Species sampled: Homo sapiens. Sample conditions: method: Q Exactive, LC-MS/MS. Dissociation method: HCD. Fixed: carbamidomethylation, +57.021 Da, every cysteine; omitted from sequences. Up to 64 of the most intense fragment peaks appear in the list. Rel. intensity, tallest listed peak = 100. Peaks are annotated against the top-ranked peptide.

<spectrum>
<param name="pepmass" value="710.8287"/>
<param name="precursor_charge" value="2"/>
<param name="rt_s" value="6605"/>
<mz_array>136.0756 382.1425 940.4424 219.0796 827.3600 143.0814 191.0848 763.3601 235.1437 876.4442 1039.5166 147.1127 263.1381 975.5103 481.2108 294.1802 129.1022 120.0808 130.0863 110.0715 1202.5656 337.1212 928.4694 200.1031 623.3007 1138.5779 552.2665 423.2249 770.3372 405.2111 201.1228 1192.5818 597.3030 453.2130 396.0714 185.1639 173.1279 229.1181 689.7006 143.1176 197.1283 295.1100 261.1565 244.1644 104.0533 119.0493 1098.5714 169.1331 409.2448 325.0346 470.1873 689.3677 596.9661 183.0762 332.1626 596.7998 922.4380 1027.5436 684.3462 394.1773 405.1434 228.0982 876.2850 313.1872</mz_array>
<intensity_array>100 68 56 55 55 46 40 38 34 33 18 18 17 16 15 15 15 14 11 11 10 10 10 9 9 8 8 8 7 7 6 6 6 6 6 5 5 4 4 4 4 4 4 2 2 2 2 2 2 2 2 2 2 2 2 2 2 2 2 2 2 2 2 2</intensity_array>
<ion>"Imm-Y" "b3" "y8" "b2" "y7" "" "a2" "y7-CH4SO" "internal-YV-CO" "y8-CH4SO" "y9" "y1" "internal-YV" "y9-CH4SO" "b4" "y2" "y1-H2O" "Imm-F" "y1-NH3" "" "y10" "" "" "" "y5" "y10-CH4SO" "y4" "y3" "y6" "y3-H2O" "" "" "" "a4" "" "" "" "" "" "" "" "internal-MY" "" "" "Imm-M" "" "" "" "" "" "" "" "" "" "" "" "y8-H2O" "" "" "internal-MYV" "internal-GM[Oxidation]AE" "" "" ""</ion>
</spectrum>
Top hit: SMYVLGM[Oxidation]AEEFK
Match confidence: 99%
Molecular formula: C63H97N13O20S2
Explained intensity: 80%
Bonds covered: 10 of 11
Protein: Hydroxysteroid dehydrogenase-like protein 2 (HSDL2, Q6YN16)
Species: Homo sapiens
Neutral mass: 1419.643 Da
Order taken from the database: S1-M2